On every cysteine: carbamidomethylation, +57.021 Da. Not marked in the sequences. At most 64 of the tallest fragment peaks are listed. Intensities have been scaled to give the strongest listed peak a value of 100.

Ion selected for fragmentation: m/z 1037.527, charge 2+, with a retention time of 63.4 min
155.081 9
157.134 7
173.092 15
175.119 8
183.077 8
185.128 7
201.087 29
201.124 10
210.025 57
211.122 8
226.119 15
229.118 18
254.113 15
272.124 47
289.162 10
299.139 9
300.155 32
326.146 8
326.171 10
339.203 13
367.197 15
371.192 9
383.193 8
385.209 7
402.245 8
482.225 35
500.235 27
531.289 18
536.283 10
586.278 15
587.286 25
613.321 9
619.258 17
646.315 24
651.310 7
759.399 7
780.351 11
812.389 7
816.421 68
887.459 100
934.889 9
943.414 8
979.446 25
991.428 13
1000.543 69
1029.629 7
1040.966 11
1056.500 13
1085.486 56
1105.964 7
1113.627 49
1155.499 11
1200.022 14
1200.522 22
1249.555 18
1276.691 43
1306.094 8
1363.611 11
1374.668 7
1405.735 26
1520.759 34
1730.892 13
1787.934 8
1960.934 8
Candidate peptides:
1. AGGTGPLDEYLIAGIDEINR - 0.99
Modified residues: none
Formula: C90H144N24O32
Calculated mass: 2073.0378 Da
Explained intensity: 48%
Source protein: C-phycocyanin alpha subunit (cpcA, Q54715)
Measured neutral mass: 2073.039 Da
Explained peaks: 155.081 internal-GP | 157.134 internal-IA-CO | 175.119 y(1) | 185.128 internal-IA | 201.124 internal-LD-CO | 229.118 internal-LD | 289.162 y(2) | 326.146 b(5)-H2O | 326.171 internal-PLD | 383.193 internal-GPLD | 402.245 y(3) | 531.289 y(4) | 536.283 b(7)-H2O | 646.315 y(5) | 651.310 b(8)-H2O | 759.399 y(6) | 780.351 b(9)-H2O | 816.421 y(7) | 887.459 y(8) | 943.414 b(10)-H2O | 1000.543 y(9) | 1056.500 b(11)-H2O | 1113.627 y(10) | 1276.691 y(11) | 1405.735 y(12) | 1520.759 y(13) | 1730.892 y(15)

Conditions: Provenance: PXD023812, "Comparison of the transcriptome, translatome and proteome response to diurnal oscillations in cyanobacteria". This one is from Synechocystis sp. PCC 6803 substr. GT-I. Experimental condition: strain: PCC 6803 substrain GT-I; material: cells; medium: BG-11; setting: turbidostat photobioreactor, artificial day-night light regime, 7% CO2. enzyme=trypsin. MS instrument: Q Exactive HF | fragmentation: HCD.